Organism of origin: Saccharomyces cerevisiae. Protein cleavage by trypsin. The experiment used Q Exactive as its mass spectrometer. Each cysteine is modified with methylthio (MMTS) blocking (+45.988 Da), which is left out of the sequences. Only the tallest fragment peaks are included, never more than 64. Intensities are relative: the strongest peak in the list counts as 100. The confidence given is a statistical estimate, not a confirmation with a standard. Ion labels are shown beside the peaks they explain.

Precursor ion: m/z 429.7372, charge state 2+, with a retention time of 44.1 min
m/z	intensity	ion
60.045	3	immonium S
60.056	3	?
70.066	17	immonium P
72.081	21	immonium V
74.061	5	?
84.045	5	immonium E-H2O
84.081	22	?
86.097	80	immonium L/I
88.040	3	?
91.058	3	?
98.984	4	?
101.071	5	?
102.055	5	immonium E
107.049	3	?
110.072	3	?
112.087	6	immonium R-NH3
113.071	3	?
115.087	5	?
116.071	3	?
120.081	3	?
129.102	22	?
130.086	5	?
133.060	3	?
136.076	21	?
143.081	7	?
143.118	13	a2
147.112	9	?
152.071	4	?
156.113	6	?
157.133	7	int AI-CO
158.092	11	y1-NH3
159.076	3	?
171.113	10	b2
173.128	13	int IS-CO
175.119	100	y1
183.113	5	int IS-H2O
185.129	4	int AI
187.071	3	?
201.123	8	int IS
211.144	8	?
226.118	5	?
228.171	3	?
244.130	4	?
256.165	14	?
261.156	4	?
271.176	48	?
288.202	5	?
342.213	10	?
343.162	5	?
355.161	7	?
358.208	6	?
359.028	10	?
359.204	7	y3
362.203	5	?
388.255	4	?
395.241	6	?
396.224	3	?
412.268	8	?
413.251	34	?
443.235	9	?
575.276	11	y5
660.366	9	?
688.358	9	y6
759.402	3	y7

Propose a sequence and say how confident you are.
VAISEPSR
Probability: 98%
Lower-ranked matches: none

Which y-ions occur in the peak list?
y1, y3, y5, y6 and y7.

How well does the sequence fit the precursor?
Against the calculated m/z of 429.7376, the error is -1.0 ppm.

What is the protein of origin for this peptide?
Ribosome maturation protein SDO1 (SDO1, Q07953), residues 178 to 185.

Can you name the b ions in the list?
b2.